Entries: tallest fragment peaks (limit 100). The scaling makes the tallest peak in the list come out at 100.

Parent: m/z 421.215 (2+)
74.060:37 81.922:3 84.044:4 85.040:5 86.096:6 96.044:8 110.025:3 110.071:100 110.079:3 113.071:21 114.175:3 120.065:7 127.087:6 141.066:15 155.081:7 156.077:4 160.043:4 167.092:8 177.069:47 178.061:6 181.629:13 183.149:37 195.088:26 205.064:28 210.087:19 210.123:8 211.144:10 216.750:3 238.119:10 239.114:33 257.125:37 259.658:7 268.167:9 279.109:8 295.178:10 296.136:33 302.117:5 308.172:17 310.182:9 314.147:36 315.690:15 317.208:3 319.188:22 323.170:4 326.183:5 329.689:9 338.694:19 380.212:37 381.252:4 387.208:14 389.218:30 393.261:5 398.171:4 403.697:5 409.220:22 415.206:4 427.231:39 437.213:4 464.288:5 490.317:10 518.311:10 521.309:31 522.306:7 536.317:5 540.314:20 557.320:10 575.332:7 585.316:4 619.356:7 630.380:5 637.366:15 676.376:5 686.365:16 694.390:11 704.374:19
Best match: M[+15.9949]GPILGHT
Probability correct: 0.99
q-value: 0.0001
Protein match: Large ribosomal subunit protein uL23cz/uL23cy (rpl23-A, P61845)
Position in protein: 62-69
Taxon: Arabidopsis thaliana
Observed mass: 840.415 Da
Order not fixed by the main ion series: none
Annotated peaks:
- 74.060: immonium T
- 86.096: immonium L/I
- 110.071: immonium H
- 120.065: y1
- 127.087: internal GP-28
- 141.066: b2-64
- 155.081: internal GP
- 167.092: internal GH-28
- 177.069: a2
- 183.149: internal PI-28
- 195.088: internal GH
- 205.064: b2
- 211.144: internal PI
- 238.119: b3-64
- 239.114: y2-18
- 257.125: y2
- 268.167: internal GPI
- 296.136: y3-18
- 302.117: b3
- 308.172: internal LGH
- 310.182: y6-18^2
- 314.147: y3
- 319.188: y6^2
- 338.694: y7-18^2
- 381.252: internal GPIL
- 387.208: a4
- 389.218: p-64^2
- 409.220: y4-18
- 415.206: b4
- 427.231: y4
- 464.288: b5-64
- 518.311: internal PILGH
- 521.309: b6-64
- 522.306: y5-18
- 540.314: y5
- 619.356: y6-18
- 637.366: y6
- 676.376: y7-18
- 694.390: y7

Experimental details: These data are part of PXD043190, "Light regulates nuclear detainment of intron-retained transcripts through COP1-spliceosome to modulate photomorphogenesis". Sample: Arabidopsis thaliana. Experimental condition: genotype: DCS1 overexpression (YFP tag); treatment: immunoprecipitation bait DCS1 (YFP tag). The digestion used trypsin. Instrument: Orbitrap Fusion, HCD.